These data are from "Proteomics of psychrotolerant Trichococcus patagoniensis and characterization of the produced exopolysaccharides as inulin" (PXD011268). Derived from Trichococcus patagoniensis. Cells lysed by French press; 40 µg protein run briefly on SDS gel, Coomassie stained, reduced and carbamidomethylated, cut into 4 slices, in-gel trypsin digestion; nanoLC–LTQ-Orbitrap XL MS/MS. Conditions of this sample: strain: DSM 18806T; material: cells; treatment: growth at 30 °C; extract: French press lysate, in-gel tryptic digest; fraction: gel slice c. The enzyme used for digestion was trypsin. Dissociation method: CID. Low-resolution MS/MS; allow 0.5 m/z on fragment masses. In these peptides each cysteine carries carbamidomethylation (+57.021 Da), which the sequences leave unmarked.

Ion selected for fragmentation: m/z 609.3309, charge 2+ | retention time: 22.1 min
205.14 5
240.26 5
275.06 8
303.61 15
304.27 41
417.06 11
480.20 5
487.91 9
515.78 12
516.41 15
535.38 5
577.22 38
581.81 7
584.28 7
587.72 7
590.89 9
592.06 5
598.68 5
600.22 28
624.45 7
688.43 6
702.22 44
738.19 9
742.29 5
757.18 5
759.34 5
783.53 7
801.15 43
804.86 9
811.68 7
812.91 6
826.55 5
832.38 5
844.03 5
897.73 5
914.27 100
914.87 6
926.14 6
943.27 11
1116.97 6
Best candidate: M(+15.99)GVLVNEAIQK
Est. probability: 0.99
Modifications: oxidation on M1
Formula: C52H92N14O17S
Explained intensity: 59%
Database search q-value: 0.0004
Protein: Phosphate-specific transport system accessory protein PhoU (C8U37_106143, A0A2T5IMG2)
Residues: 19-29
Organism: Trichococcus patagoniensis
Neutral mass: 1216.647 Da
Order not fixed by the main ion series: M1-G2, N6-E7, A8-I9, Q10-K11
Matched peaks:
205.14 5 b2+
240.26 5 ?
275.06 8 y2+
303.61 15 ?
304.27 41 b3+
417.06 11 b4+
480.20 5 ?
487.91 9 ?
515.78 12 ?
516.41 15 b5+
535.38 5 ?
577.22 38 ?
581.81 7 ?
584.28 7 ?
587.72 7 ?
590.89 9 ?
592.06 5 ?
598.68 5 ?
600.22 28 precursor-H2O++
624.45 7 ?
688.43 6 ?
702.22 44 y6+
738.19 9 ?
742.29 5 b7-NH3+
757.18 5 ?
759.34 5 b7+
783.53 7 ?
801.15 43 y7+
804.86 9 ?
811.68 7 ?
812.91 6 ?
826.55 5 ?
832.38 5 ?
844.03 5 ?
897.73 5 ?
914.27 100 y8+
914.87 6 ?
926.14 6 ?
943.27 11 b9+
1116.97 6 ?